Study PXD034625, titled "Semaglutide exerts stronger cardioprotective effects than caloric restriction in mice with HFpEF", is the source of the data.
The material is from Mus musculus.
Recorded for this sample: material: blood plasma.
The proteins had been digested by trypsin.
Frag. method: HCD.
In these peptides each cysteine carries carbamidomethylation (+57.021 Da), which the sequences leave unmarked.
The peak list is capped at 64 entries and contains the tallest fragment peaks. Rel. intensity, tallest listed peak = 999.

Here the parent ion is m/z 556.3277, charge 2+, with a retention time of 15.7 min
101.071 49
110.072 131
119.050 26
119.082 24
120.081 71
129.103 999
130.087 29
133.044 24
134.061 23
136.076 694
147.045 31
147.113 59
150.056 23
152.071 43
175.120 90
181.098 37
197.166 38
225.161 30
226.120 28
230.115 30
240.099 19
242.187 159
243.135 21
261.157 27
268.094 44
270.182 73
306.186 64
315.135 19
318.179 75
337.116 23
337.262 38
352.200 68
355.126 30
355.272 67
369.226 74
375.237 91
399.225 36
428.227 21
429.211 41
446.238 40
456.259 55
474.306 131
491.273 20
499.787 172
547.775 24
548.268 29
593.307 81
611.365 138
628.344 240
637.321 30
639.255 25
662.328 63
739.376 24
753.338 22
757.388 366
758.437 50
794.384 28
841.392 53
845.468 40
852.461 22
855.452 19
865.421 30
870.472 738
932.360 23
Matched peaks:
mz,ion
870.472,y8
757.388,y7
628.344,y6
499.787,y9++
242.187,b2
175.120,y1
369.226,y3
352.200,y3-NH3
355.272,b3
456.259,y4
337.262,b3-H2O
225.161,b2-NH3
739.376,y7-H2O
852.461,y8-H2O
491.273,y9-NH3++
Best candidate: LKLEATSPPR (confidence 0.99)
PTMs: none
Calculated monoisotopic mass: 1110.6397 Da
Error: +1.0 ppm
Share of listed intensity explained: 36%
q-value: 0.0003
Protein match: Phospholipid transfer protein (Pltp, P55065)
Protein positions: 325-334
Species: Mus musculus
Precursor neutral mass: 1110.641 Da
Order taken from the database: A5-T6